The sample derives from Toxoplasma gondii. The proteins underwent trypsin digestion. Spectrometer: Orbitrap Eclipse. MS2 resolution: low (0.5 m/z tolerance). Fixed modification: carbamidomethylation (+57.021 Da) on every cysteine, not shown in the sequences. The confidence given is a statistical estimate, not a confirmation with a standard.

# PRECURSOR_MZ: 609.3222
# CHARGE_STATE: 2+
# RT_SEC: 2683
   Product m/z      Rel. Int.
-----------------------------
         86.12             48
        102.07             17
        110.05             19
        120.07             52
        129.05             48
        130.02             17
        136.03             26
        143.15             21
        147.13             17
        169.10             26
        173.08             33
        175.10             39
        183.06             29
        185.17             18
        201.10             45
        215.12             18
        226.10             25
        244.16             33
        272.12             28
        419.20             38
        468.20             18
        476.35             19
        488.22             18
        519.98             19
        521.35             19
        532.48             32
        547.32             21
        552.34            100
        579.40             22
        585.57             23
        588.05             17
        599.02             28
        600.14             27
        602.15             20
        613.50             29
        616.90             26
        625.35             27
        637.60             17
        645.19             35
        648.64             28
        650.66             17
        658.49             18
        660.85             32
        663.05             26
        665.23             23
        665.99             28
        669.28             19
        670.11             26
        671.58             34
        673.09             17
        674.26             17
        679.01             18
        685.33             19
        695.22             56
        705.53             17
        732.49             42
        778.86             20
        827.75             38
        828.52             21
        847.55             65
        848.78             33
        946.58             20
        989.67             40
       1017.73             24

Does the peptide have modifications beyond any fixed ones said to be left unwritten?
None to report.

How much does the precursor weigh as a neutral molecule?
(m/z − 1.00728) × 2 = 1216.630 Da.

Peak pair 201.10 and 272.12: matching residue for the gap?
Difference 71.02, in line with alanine (A) (residue mass 71.04).

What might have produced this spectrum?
{"EAAVDSLISQGK": "99%"}

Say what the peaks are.
L/I immonium: 86.12
a1: 102.07
y1-H2O: 129.05
y1: 147.13
a2: 173.08
b2-H2O: 183.06
b2: 201.10
a3: 244.16
b3: 272.12
y4: 419.20
b5-H2O: 468.20
y5: 532.48
y6: 645.19
y7: 732.49
y8: 847.55
y9: 946.58
y10: 1017.73

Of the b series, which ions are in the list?
b2 and b3.

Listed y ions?
y1, y4, y5, y6, y7, y8, y9 and y10.

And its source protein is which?
Uncharacterized protein (TGME49_227000, S8F125), residues 669 to 680.

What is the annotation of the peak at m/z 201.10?
Peak at m/z 201.10, assigned b2: the first 2 residues (EA), charge 1+.